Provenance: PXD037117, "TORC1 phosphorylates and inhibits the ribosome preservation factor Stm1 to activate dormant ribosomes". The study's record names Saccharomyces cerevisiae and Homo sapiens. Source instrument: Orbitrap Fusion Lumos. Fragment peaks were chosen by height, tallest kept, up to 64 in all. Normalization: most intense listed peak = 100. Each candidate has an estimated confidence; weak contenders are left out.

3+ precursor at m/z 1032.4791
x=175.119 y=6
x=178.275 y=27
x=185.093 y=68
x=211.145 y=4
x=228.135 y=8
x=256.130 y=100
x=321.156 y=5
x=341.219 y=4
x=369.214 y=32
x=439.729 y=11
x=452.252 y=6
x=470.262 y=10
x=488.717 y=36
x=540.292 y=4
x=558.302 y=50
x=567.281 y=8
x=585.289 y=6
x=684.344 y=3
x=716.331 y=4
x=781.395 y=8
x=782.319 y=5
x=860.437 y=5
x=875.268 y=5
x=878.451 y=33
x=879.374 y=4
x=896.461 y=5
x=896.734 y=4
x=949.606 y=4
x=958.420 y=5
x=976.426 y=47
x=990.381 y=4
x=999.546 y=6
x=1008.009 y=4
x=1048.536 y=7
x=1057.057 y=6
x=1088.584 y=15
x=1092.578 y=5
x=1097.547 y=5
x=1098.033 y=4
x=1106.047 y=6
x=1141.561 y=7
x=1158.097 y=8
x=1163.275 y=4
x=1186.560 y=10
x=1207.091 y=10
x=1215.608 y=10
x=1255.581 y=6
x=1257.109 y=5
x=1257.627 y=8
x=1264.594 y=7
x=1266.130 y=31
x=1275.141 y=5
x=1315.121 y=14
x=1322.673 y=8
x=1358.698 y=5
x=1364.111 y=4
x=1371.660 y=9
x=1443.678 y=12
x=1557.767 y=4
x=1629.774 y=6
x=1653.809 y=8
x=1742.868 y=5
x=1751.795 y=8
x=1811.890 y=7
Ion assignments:
y1 175.119
y6 558.302
y8 782.319
y9 879.374
y10 976.426
y10^2+ 488.717
y12 1186.560
y25^2+ 1364.111
b2 185.093
b3 256.130
b4 369.214
b5 470.262
b6 585.289
b7 716.331
b15 1629.774
b16 1742.868
y6-H2O 540.292
y8-H3PO4 684.344
y9-H3PO4 781.395
y10-H3PO4 878.451
y10-H2O 958.420
y10-H3PO4^2+ 439.729
y12-H3PO4 1088.584
y20-H3PO4^2+ 1048.536
y21-H3PO4^2+ 1106.047
y22-H3PO4^2+ 1141.561
y23-H3PO4^2+ 1207.091
y24-H3PO4^2+ 1264.594
y25-H3PO4^2+ 1315.121
y26-H3PO4^2+ 1371.660
b5-H2O 452.252
b6-H2O 567.281
b17-H3PO4 1811.890
a3 228.135
a4 341.219
int PL 211.145
Peptide candidates: {"(ac)-AAAITDMADLEELSRLS(ph)PLPPGS(ph)PGSAAR": 0.98}
Modified residues: acetylation on the N-terminus, phosphorylation on S17 and phosphorylation on S23 | Precursor error: +2.3 ppm